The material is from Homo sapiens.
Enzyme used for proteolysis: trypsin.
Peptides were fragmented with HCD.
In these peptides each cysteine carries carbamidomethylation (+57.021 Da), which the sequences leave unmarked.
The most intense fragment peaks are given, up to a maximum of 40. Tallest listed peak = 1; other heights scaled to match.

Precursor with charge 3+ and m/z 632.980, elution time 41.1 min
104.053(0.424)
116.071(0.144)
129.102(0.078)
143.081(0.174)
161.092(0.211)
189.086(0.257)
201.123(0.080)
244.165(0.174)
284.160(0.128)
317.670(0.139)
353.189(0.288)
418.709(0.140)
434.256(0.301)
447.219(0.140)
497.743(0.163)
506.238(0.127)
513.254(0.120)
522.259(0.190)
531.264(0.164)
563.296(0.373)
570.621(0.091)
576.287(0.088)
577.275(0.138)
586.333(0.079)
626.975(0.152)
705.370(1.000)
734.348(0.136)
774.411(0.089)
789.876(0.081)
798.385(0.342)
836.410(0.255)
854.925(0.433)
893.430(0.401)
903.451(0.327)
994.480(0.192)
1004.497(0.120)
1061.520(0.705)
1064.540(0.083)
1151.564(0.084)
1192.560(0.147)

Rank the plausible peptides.
STIQRSTETGMAAEMRK
Estimated probability: 0.99

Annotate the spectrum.
ion	m/z
immonium M	104.053
y1-H2O	129.102
internal-AA	143.081
a2	161.092
b2	189.086
b3-H2O	284.160
y5^2+	317.670
y6^2+	353.189
y7^2+	418.709
y3	434.256
y8^2+	447.219
y9^2+	497.743
b10-H2O^2+	522.259
b10^2+	531.264
y4	563.296
b5	586.333
prec-H2O^3+	626.975
y6	705.370
y13^2+	734.348
b7	774.411
y14-NH3^2+	789.876
y14^2+	798.385
y7	836.410
y15^2+	854.925
y8	893.430
b8	903.451
y9	994.480
b9	1004.497
b10	1061.520
b11	1192.560

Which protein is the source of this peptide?
Regulating synaptic membrane exocytosis protein 1 (RIMS1, Q86UR5), residues 1464 to 1480.